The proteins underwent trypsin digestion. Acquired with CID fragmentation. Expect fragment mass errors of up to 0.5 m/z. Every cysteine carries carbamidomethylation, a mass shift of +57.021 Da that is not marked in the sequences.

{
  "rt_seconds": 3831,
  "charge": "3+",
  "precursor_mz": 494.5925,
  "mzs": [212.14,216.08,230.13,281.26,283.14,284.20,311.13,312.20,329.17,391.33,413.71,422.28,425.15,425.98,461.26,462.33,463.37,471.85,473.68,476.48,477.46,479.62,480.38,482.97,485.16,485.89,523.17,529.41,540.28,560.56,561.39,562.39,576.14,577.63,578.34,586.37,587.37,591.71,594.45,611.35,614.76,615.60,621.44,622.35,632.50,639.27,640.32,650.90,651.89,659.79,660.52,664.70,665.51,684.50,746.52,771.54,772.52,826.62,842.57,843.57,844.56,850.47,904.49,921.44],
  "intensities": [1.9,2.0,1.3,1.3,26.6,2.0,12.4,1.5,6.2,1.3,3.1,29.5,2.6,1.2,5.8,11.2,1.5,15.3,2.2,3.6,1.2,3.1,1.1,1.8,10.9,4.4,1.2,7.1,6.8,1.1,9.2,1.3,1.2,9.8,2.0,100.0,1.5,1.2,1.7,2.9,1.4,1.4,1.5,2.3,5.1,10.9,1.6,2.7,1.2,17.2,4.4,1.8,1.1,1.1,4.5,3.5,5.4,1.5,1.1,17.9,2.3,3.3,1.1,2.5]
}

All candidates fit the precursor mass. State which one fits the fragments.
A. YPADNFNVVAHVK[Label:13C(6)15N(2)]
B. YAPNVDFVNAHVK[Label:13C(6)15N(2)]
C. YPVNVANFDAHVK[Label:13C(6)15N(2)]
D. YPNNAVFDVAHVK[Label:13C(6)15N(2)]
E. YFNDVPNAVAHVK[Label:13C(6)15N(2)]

It's E: YFNDVPNAVAHVK[Label:13C(6)15N(2)].

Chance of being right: 0.99
Matched peaks: 462.33 y_4, 561.39 y_5 +V, 632.50 y_6 +A, 746.52 y_7 +N, 843.57 y_8 +P, 422.28 y_8++, 471.85 y_9++ +V, 529.41 y_10++ +D, 586.37 y_11++ +N, 659.79 y_12++ +F, 311.13 b_2 +YF, 425.15 b_3 +N, 540.28 b_4 +D, 639.27 b_5 +V, 850.47 b_7 +PN, 921.44 b_8 +A, 461.26 b_8++, 577.63 y_11-H2O++, 650.90 y_12-H2O++, 622.35 b_5-NH3, 283.14 a_2, 611.35 a_5, 463.37 y_4 iso1, 562.39 y_5 iso1, 640.32 b_5 iso1, 844.56 y_8 iso1